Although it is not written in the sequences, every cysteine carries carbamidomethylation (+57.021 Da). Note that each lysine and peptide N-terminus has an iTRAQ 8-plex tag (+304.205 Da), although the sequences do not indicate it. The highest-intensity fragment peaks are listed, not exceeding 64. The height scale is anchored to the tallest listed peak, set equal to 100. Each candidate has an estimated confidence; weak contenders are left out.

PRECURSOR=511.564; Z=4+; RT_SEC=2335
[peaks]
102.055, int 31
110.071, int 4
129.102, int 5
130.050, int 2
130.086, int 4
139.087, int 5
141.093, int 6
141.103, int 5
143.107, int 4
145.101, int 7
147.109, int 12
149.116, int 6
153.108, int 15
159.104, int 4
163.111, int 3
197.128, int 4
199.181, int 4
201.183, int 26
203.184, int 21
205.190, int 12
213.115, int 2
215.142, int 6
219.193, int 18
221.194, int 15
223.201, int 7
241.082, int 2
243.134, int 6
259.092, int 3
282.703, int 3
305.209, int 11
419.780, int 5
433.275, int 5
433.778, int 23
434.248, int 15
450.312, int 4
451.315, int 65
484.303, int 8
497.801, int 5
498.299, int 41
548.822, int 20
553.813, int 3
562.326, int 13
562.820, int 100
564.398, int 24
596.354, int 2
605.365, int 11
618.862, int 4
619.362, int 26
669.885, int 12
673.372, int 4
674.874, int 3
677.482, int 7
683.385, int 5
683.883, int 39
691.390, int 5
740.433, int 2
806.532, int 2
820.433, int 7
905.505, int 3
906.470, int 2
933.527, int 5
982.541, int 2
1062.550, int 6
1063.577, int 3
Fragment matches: 451.315 (y1), 564.398 (y2), 282.703 (y2^2), 677.482 (y3), 434.248 (b1), 433.778 (b2^2), 498.299 (b3^2), 562.820 (b4^2), 619.362 (b5^2), 683.883 (b6^2), 553.813 (b4-H2O^2), 674.874 (b6-H2O^2), 241.082 (int EE-H2O), 243.134 (int EL), 259.092 (int EE), 691.390 (int KEE), 102.055 (imm(E)), 305.209 (intact tag)
Proposed peptides:
1) EKEELELLK, confident
Molecular formula: C71[13C]21H159N20[15N]3O27 | Monoisotopic mass: 2042.2391 Da | Matched intensity: 55% | Precursor neutral mass: 2042.227 Da | Residues whose order the peaks leave open: none

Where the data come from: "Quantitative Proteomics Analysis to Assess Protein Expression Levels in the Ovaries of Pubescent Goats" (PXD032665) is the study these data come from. Sample species: Capra hircus. The sample: strain: Anhui white goat; material: ovary; itraq mix: prepubertal and pubertal ovaries. The digestion used trypsin. Tandem mass spectra were obtained on Q Exactive HF.